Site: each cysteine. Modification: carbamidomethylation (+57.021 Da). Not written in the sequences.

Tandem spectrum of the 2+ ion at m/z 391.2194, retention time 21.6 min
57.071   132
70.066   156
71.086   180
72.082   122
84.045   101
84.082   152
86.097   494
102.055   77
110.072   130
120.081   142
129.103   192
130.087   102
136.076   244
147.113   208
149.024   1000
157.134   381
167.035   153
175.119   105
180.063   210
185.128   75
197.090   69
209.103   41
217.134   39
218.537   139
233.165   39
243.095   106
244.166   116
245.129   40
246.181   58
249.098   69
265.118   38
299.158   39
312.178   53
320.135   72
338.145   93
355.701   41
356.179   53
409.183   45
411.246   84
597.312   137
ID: ALGEVHR
Confidence: very likely
Modifications: none
Cleavages seen: 5 of 6
Observed mass: 780.424 Da
Ions assigned:
ion	m/z
imm V	72.082
imm E-H2O	84.045
imm L/I	86.097
imm E	102.055
imm H	110.072
a2	157.134
y1	175.119
b2	185.128
y5(2+)	299.158
y2	312.178
y6(2+)	355.701
y3	411.246
y5	597.312

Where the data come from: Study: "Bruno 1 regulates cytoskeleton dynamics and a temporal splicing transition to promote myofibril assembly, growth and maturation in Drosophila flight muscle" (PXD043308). The specimen is from Drosophila melanogaster. Conditions of this sample: material: flight muscle. Proteins were subjected to digestion with trypsin. Run on Q Exactive HF, fragmented with HCD.